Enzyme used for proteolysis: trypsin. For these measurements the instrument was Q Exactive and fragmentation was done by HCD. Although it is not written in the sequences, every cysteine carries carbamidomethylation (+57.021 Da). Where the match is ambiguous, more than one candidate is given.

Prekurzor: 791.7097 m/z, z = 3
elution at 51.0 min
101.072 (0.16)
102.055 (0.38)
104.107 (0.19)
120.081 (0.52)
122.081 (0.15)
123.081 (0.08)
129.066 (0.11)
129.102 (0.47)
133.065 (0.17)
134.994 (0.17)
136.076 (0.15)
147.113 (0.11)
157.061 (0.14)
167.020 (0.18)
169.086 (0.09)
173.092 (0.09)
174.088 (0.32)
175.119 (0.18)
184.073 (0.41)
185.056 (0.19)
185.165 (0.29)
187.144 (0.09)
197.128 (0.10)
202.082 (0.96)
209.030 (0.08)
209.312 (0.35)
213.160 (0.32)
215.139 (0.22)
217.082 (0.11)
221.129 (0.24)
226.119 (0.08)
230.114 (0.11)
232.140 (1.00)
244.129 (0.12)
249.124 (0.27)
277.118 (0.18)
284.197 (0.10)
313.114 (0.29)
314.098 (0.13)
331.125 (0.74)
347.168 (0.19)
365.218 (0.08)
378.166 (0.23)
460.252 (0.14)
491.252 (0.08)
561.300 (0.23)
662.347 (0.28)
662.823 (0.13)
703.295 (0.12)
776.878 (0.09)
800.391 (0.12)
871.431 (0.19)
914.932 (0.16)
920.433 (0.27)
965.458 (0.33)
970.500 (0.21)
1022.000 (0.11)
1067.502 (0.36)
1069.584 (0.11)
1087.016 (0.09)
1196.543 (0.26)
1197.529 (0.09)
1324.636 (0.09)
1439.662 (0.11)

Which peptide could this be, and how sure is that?
NSEITFELDKEFEETTIDGR
Estimated probability: 0.99
Lower-ranked matches: n/a

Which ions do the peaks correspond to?
mz,ion
102.055,imm. E
120.081,imm. F
174.088,y3^2
175.119,y1
184.073,b2-H2O
185.056,b2-NH3
187.144,internal-IT-CO
197.128,internal-IT-H2O
202.082,b2
215.139,internal-IT
217.082,internal-SE
221.129,internal-TF-CO
232.140,y2
244.129,internal-DK
249.124,internal-TF
277.118,internal-FE
313.114,b3-H2O
314.098,b3-NH3
331.125,b3
347.168,y3
378.166,internal-TFE
460.252,y4
491.252,internal-EITF
561.300,y5
662.347,y6
662.823,y11^2
776.878,y13^2
914.932,y15^2
920.433,y8
965.458,y16^2
1022.000,y17^2
1067.502,y9
1196.543,y10
1324.636,y11
1439.662,y12

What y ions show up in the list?
y1, y2, y3, y4, y5, y6, y8, y9, y10, y11, y12, y13, y15, y16 and y17.